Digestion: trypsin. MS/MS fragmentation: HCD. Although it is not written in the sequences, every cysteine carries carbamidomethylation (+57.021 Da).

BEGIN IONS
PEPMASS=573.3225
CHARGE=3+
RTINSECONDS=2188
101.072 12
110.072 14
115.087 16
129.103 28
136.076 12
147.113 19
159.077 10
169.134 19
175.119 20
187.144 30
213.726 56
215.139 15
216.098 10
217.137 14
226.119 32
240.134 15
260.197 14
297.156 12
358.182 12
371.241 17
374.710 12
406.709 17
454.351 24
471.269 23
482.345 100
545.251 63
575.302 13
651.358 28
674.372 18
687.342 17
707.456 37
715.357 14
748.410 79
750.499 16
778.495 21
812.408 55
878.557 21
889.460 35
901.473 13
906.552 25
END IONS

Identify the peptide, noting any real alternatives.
{"RLLVPQAQPPM[+15.9949]PAQR": 0.99}

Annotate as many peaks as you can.
101.072  imm Q
175.119  y_1
297.156  internal PQA
358.182  y_6^2
374.710  y_7-CH4SO^2
406.709  y_7^2
454.351  a_4
471.269  y_4
482.345  b_4
651.358  y_6-CH4SO
707.456  b_6
715.357  y_6
748.410  y_7-CH4SO
750.499  a_7
778.495  b_7
812.408  y_7
878.557  a_8
906.552  b_8